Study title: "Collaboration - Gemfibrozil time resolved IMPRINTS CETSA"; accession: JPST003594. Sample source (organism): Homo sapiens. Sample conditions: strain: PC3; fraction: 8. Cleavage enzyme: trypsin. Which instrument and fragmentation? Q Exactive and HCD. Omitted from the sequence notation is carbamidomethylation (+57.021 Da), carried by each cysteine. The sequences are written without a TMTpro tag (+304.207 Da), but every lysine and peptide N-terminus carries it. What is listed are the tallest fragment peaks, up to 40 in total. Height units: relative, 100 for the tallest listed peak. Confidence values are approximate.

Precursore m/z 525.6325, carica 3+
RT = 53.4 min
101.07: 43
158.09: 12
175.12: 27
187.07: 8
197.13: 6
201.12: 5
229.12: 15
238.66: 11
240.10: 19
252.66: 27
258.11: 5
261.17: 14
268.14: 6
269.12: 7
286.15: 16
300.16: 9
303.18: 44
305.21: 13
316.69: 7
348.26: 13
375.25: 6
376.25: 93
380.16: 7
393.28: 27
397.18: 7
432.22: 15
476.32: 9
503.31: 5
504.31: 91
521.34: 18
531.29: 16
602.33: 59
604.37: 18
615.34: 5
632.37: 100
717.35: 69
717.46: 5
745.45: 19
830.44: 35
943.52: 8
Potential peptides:
1. AQQLLDAVEQR [firm, 99%]
Modifications: only the fixed ones
Chemical formula: C61[13C]7H116N18[15N]2O22
Precursor mass error: +0.5 ppm
Explained intensity: 84%
Backbone bonds with an ion: 10 of 10
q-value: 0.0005
Species: Homo sapiens
Measured neutral mass: 1573.876 Da
Residues the ladder does not order: none
What each peak is:
b3	632.37
b1	376.25
b2	504.31
y6	717.35
y5	602.33
y2	303.18
immonium Q	101.07
y7	830.44
y1	175.12
internal EQ-18	240.10
b4	745.45
a3	604.37
y4	531.29
y2-17	286.15
internal LD	229.12
y3	432.22
whole tag	305.21
a1	348.26
y1-17	158.09
internal LDA	300.16
a2	476.32
y8	943.52
internal DA	187.07
a4	717.46
internal LD-28	201.12
internal EQ	258.11
b3-17	615.34